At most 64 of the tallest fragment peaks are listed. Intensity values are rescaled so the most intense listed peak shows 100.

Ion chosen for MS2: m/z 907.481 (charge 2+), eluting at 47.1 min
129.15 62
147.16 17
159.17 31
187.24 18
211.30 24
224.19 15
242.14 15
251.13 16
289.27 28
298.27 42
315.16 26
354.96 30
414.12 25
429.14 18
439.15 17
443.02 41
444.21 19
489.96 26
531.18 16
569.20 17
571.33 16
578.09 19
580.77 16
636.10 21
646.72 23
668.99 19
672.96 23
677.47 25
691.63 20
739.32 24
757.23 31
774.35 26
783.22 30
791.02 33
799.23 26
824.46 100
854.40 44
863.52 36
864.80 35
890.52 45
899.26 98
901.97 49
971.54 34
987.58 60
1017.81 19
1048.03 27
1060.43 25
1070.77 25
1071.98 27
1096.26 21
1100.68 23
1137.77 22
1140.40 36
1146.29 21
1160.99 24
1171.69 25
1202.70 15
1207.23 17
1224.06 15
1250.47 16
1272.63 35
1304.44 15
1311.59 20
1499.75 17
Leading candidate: KWQVTAINVGNINNDK
Confidence: 99%
Modifications: none
Monoisotopic mass: 1812.9482 Da
Intensity explained: 25%
Bonds covered: 7 of 15
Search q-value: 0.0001
Peak labels: 899.26 is precursor-NH3++ | 129.15 is y1-H2O | 987.58 is y9 | 1272.63 is y12 | 159.17 is W immonium | 315.16 is b2 | 774.35 is y7 | 1171.69 is y11 | 677.47 is y13-H2O++ | 1100.68 is y10 | 1499.75 is y14 | 147.16 is y1

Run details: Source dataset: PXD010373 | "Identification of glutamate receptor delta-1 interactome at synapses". This one is from Mus musculus. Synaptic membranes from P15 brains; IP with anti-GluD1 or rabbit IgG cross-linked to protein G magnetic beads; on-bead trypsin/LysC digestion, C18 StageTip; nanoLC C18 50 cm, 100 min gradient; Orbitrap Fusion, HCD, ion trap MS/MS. Sample details: strain: Swiss; material: brain synaptic membrane fraction; time: postnatal day 15; extract: immunoprecipitation, on-bead tryptic digest. The sample was digested using trypsin. Recorded with HCD fragmentation (instrument: Orbitrap Fusion Lumos). MS2 resolution: low (0.5 m/z tolerance).